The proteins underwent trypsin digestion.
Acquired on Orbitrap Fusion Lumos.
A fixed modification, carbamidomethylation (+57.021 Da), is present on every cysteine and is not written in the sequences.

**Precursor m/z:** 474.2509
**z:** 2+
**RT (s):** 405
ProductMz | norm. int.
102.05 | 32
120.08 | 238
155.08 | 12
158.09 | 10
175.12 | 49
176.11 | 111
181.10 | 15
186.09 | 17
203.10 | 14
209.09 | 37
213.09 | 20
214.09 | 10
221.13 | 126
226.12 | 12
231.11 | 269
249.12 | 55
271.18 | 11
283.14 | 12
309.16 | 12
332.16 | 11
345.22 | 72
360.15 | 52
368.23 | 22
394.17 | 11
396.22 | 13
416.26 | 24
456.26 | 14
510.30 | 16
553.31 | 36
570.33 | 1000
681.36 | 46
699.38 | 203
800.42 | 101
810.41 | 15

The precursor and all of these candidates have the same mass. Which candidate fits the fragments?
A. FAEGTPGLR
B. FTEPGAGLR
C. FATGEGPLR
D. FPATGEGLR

Answer: B
In terms of matched b and y ions, the counts are 3 for A, 7 for B, 2 for C and 3 for D.

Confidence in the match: 99%
Peak identities:
imm. E 102.05
imm. F 120.08
int(PG) 155.08
y1-NH3 158.09
y1 175.12
a2 221.13
int(PGA) 226.12
b2-H2O 231.11
b2 249.12
y2-NH3 271.18
int(PGAG) 283.14
y3 345.22
b3-H2O 360.15
y4 416.26
y5-NH3 456.26
y6-NH3 553.31
y6 570.33
y7-H2O 681.36
y7 699.38
y8 800.42